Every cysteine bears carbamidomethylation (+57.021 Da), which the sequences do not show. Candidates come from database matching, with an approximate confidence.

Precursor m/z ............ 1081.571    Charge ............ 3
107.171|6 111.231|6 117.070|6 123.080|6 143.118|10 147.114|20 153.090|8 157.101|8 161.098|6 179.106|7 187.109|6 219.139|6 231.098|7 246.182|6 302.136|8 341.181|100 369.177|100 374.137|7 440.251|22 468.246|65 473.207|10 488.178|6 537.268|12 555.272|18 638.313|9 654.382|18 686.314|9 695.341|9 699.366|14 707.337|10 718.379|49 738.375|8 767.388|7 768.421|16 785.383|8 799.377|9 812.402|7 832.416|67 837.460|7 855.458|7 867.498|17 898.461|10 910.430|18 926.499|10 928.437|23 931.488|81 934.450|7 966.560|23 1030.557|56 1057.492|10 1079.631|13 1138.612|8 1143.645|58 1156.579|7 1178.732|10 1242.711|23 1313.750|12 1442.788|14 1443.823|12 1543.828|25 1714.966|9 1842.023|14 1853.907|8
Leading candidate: (-18.01)-ESGIVSTGNTFVAGVGAGITEAVLVVNPM(+15.99)EVVK
Conf.: more likely than not
Other possibilities: none found
Identified fragments:
a4: 341.18
b4: 369.18
y8: 931.49
y7: 832.42
b5: 468.25
y10: 1143.65
y9: 1030.56
y6: 718.38
y14: 1543.83
b10: 928.44
y11: 1242.71
y9-CH4SO: 966.56
a5: 440.25
y1: 147.11
b6: 555.27
b10-H2O: 910.43
y6-CH4SO: 654.38
y8-CH4SO: 867.50
y7-CH4SO: 768.42
y18: 1842.02
y13: 1442.79
b6-H2O: 537.27
y12: 1313.75
b11-H2O: 1057.49
int PM(+15.99)EV: 473.21
b7-H2O: 638.31
b8-H2O: 695.34
int TEA: 302.14
int PM(+15.99)E: 374.14
b12-H2O: 1156.58
int TE: 231.10
int NPM(+15.99)E: 488.18
y2: 246.18
int VS: 187.11

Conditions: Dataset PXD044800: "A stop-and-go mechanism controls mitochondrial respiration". Sampled organism(s): Saccharomyces cerevisiae. Recorded for this sample: material: mitochondria. Proteins were subjected to digestion with trypsin. Data were collected on Orbitrap Exploris 480.